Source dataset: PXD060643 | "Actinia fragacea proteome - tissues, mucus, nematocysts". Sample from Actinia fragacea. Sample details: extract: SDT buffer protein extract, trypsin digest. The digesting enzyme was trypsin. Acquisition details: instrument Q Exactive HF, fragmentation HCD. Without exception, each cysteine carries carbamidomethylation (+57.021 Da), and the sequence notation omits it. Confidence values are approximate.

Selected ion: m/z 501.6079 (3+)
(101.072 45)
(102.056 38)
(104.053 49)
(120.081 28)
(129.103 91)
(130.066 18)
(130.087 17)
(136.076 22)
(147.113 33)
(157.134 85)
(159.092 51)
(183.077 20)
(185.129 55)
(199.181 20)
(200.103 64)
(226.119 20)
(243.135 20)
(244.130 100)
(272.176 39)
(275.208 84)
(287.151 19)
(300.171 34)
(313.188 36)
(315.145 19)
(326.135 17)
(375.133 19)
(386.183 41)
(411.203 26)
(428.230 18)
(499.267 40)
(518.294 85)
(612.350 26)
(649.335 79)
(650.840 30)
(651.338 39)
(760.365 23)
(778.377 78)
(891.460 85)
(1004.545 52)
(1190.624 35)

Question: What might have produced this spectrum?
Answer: IAQWLLEMGADKK (confidence 0.99)

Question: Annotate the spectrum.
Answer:
internal-DK: 244.130
y1-H2O: 129.103
y5: 518.294
y8: 891.460
a2: 157.134
y2: 275.208
y6: 649.335
y7: 778.377
internal-AQ: 200.103
b2: 185.129
y9: 1004.545
W immonium: 159.092
M immonium: 104.053
Q immonium: 101.072
internal-AQW: 386.183
b4: 499.267
internal-WL-CO: 272.176
y11-NH3(2+): 651.338
E immonium: 102.056
b3: 313.188
y10: 1190.624
internal-WL: 300.171
y1: 147.113
y11-H2O(2+): 650.840
b5: 612.350
y7-H2O: 760.365
internal-LE: 243.135
internal-QW: 315.145
internal-QW-CO: 287.151
internal-MGAD: 375.133
internal-QWL: 428.230
y1-NH3: 130.087

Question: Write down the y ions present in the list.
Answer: y1, y2, y5, y6, y7, y8, y9 and y10.

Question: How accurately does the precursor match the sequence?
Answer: The theoretical m/z is 501.6060, which gives an error of +3.7 ppm.

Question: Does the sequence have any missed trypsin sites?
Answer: Missed cleavage count: 1; located after K12.

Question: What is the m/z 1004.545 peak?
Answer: That's y9 at m/z 1004.545, in other words the last 9 residues (LLEMGADKK), charge 1+.